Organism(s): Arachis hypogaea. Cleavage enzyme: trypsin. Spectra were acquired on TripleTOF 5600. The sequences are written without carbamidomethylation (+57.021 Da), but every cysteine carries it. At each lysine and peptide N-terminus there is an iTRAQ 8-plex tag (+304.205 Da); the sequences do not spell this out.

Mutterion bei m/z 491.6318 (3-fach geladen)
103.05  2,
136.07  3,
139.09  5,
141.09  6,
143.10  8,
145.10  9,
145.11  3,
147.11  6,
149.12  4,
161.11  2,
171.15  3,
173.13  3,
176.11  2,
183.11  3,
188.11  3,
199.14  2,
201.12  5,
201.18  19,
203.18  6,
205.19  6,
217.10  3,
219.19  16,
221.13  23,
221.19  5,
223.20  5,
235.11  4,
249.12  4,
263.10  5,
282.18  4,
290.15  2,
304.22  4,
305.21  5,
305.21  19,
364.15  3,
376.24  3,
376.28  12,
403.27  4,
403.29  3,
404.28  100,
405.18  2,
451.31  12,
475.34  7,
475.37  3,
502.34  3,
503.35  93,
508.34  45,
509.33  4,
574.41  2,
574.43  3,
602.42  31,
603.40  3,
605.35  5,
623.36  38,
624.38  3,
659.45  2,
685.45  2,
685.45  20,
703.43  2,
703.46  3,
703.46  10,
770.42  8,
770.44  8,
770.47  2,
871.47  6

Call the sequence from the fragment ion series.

Given a precursor m/z of 491.6318 and a charge of 3+, the neutral mass equals 1471.874 Da.

Take water plus a proton (19.018) as the start and read the y series from the C-terminus:
y1 451.31: +432.29 = K(+304.21)
y2 508.34: +57.03 = G
y3 623.36: +115.02 = D
y4 770.42: +147.06 = F
y5 871.47: +101.05 = T
Remainder from the last y ion to MH+: 601.41 = an open gap

From a start of one proton (1.007), the b ions read from the N-terminal end:
b1 404.28: +403.27 = V with the terminal +304.21
b2 503.35: +99.07 = V
b3 602.42: +99.07 = V
b4 703.46: +101.04 = T

Record: peptide VVVTFDGK, matched; mass 1471.886 Da, calculated.

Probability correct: 99%
Fragment matches: y1 (451.31); y2 (508.34); y3 (623.36); y4 (770.42); y5 (871.47); b1 (404.28); b2 (503.35); b3 (602.42); b4 (703.46); y3-H2O (605.35); b4-H2O (685.45); a1 (376.28); a3 (574.43); internal VV-CO (171.15); internal VT-CO (173.13); internal VT-H2O (183.11); internal VV (199.14); internal VT (201.12); internal TF-CO (221.13); internal FD-CO (235.11); internal TF (249.12); internal FD (263.10); internal TFD (364.15); intact tag (305.21)